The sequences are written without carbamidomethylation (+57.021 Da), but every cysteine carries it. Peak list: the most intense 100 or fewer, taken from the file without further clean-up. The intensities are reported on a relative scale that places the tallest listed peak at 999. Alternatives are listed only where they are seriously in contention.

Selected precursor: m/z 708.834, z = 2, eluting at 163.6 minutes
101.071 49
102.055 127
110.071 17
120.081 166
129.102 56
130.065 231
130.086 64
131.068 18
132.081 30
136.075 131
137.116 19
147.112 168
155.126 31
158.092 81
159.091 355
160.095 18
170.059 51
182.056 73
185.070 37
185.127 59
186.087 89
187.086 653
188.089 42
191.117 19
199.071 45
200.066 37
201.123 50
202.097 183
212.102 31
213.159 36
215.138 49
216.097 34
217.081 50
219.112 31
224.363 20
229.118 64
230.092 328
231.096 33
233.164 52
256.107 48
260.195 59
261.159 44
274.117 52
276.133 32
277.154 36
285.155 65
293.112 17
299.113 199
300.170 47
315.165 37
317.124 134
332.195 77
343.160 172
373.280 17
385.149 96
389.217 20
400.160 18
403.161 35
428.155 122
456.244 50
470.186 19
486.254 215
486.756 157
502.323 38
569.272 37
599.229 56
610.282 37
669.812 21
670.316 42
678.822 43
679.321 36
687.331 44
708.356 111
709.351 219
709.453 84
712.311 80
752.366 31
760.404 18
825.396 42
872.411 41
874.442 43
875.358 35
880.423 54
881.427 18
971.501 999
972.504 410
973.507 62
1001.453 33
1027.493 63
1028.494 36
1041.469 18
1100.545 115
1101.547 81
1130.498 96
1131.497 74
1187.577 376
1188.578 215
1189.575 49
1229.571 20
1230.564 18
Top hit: [+43.0058]-WSEPNEEELIK [0.99]
Modified residues: carbamylation on the N-terminus | Molecular formula: C62H93N15O23 | Theoretical neutral mass: 1415.6569 Da | Share of listed intensity explained: 54% | Bond coverage: 9 of 10 | Neutral mass: 1415.653 Da | Residues the ladder does not order: none
Fragment ions: 102.06 = imm E; 129.10 = y1-H2O; 130.09 = y1-NH3; 147.11 = y1; 159.09 = imm W; 160.10 = imm W+i; 199.07 = SE-H2O internal; 202.10 = a1; 212.10 = PN internal; 217.08 = SE internal; 230.09 = b1; 231.10 = b1+i; 260.20 = y2; 299.11 = b2-H2O; 317.12 = b2; 373.28 = y3; 428.16 = b3-H2O; 470.19 = EPNE internal; 486.25 = y8²⁺; 486.76 = y8²⁺+i; 502.32 = y4; 599.23 = PNEEE internal; 712.31 = PNEEEL internal; 760.40 = y6; 874.44 = y7; 971.50 = y8; 972.50 = y8+i; 973.51 = y8+2i; 1100.55 = y9; 1101.55 = y9+i; 1187.58 = y10; 1188.58 = y10+i; 1189.58 = y10+2i

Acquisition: Species of origin: Homo sapiens. The sample: material: cells; strain: 143B.TK- and its rho0 derivative (mixed); method: SILAC labelling, Q Exactive; silac mix: rho0 cells versus parental 143B.TK- cells; fraction: pH 3. The peptides result from digestion with trypsin. Spectra were acquired by HCD fragmentation.